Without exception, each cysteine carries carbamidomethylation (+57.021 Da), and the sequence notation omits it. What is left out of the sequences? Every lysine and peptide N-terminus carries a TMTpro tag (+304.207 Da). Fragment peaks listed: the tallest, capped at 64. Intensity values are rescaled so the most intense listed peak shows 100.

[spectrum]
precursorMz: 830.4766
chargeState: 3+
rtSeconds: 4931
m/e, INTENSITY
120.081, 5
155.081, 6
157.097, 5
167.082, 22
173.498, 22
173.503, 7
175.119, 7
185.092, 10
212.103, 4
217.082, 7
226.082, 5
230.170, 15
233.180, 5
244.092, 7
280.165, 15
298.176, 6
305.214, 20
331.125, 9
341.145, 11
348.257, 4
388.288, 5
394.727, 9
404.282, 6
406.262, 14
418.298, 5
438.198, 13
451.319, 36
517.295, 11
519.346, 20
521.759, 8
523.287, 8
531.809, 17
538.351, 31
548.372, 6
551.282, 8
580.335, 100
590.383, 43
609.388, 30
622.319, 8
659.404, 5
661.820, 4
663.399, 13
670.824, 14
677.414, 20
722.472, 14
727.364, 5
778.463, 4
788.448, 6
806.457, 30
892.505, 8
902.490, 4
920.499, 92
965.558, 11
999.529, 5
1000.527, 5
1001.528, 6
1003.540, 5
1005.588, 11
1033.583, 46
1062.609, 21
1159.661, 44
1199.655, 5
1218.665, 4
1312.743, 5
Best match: TLASENIPSLPPGGELASK (99%)
Modified residues: only the fixed ones
Theoretical neutral mass: 2488.4034 Da
Precursor error: +1.8 ppm
Matched intensity: 80%
Bonds covered: 14 of 18
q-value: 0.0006
Neutral mass: 2488.408 Da
Residues the ladder does not order: P8-L10, G13-E15
Assignments:
  580.335 y9++
  920.499 b6
  1033.583 b7
  1159.661 y9
  590.383 b3
  451.319 y1
  538.351 y2
  806.457 b5
  609.388 y3
  167.082 int PS-H2O
  1062.609 y8
  519.346 b2
  305.214 intact tag
  677.414 b4
  531.809 y8++
  280.165 int IPS-H2O
  406.262 b1
  722.472 y4
  438.198 int PPGGE
  341.145 int PGGE
  1005.588 a7
  965.558 y7
  185.092 int PS
  331.125 int SEN
  892.505 a6
  551.282 int PPGGEL
  217.082 int SE
  244.092 int EN
  788.448 b5-H2O
  155.081 int PG
  298.176 int IPS
  659.404 b4-H2O
  1312.743 b10-H2O
  157.097 int PS-CO
  226.082 int EN-H2O
  1199.655 b9-H2O
  902.490 b6-H2O
  778.463 a5
  212.103 int PGG

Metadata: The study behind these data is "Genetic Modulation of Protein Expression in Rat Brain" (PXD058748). The sample material stems from Rattus norvegicus. Experimental condition: material: whole brain. The protein sample was treated with trypsin for digestion. For these measurements the instrument was Orbitrap Fusion and fragmentation was done by HCD.